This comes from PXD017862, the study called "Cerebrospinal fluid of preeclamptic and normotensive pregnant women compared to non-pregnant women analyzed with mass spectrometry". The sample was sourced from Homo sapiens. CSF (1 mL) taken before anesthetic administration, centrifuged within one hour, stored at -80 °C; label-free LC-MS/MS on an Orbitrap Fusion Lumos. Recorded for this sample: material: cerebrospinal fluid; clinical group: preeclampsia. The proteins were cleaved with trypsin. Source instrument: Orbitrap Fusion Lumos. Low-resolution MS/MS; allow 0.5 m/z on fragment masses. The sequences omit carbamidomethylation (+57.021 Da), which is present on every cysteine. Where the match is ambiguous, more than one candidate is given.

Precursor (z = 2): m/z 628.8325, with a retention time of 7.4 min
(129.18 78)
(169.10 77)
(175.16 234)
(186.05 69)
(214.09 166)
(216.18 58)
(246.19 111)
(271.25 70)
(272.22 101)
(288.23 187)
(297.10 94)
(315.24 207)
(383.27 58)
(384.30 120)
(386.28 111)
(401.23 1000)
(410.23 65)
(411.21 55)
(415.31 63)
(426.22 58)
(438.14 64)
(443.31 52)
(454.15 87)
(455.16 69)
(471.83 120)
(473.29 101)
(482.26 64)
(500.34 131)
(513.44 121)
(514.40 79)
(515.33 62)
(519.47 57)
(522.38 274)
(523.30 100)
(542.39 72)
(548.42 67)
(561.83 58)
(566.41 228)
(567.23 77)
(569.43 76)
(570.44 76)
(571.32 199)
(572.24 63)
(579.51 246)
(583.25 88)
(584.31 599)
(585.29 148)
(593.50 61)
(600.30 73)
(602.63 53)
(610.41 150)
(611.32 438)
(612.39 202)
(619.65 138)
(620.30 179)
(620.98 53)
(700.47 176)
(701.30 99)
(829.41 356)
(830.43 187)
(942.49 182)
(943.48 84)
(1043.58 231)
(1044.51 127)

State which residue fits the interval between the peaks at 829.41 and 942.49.
Between the peaks lies a gap of 113.08, matching leucine or isoleucine (L/I), for which the residue mass is 113.08.

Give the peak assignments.
175.16 is y1+ +R | 272.22 is y2+ +P | 386.28 is y4+ +GG | 571.32 is y6+ +GK | 700.47 is y7+ +E | 829.41 is y8+ +E | 415.31 is y8++ | 942.49 is y9+ +L | 471.83 is y9++ | 1043.58 is y10+ +T | 522.38 is y10++ | 579.51 is y11++ +N | 214.09 is b2+ +VN | 315.24 is b3+ +T | 513.44 is y10-H2O++ | 297.10 is b3-H2O+ | 410.23 is b4-H2O+ | 186.05 is a2+ | 619.65 is p-H2O++ | 572.24 is y6+ 13C | 701.30 is y7+ 13C | 830.43 is y8+ 13C | 943.48 is y9+ 13C | 1044.51 is y10+ 13C

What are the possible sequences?
VNTLEEGKGGPR
Match confidence: 99%

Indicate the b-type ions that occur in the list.
b2 and b3.

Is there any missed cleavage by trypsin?
It contains 1, located after K8.